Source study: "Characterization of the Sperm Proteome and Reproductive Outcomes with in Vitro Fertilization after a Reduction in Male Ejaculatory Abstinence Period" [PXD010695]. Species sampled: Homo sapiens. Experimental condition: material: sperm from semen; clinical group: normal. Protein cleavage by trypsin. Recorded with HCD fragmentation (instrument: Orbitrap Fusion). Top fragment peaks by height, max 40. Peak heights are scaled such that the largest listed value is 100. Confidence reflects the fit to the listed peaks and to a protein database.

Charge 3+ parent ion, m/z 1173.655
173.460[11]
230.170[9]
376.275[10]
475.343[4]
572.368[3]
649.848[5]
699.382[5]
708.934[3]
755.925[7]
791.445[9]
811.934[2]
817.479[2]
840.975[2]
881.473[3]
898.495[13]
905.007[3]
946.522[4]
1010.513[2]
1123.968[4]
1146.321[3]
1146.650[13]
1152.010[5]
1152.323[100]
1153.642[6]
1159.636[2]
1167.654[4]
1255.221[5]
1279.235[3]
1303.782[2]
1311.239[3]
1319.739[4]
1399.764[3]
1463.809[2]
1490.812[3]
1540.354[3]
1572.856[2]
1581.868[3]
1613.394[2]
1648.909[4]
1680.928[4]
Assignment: (+229.16)-SVRPNDEVTAVLAVQTELK(+229.16)EC(+57.02)M(+15.99)VVK(+229.16)
Certainty: secure
Competing matches: none
Mods: a TMT 6/10/11-plex tag on the N-terminus, a TMT 6/10/11-plex tag on K19, carbamidomethylation on C21, oxidation on M22 and a TMT 6/10/11-plex tag on K25
Calculated mass: 3517.9457 Da
Explained intensity: 81%
Backbone bonds with an ion: 14 of 24
Species: Homo sapiens
What each peak is:
173.460[11] <unknown>
230.170[9] <cleaved tag>
376.275[10] <y1>
475.343[4] <y2>
572.368[3] <b3>
649.848[5] <b10(2+)>
699.382[5] <b11(2+)>
708.934[3] <unknown>
755.925[7] <b12(2+)>
791.445[9] <b13(2+)>
811.934[2] <unknown>
817.479[2] <y5-CH4SO>
840.975[2] <b14(2+)>
881.473[3] <y5>
898.495[13] <b6>
905.007[3] <b15(2+)>
946.522[4] <b16-H2O(2+)>
1010.513[2] <y6>
1123.968[4] <unknown>
1146.321[3] <unknown>
1146.650[13] <y16(2+)>
1152.010[5] <unknown>
1152.323[100] <precursor-CH4SO(3+)>
1153.642[6] <unknown>
1159.636[2] <unknown>
1167.654[4] <precursor-H2O(3+)>
1255.221[5] <b19(2+)>
1279.235[3] <y19-CH4SO(2+)>
1303.782[2] <y7-CH4SO>
1311.239[3] <y19(2+)>
1319.739[4] <b20(2+)>
1399.764[3] <b21(2+)>
1463.809[2] <unknown>
1490.812[3] <unknown>
1540.354[3] <unknown>
1572.856[2] <unknown>
1581.868[3] <b13>
1613.394[2] <unknown>
1648.909[4] <unknown>
1680.928[4] <b14>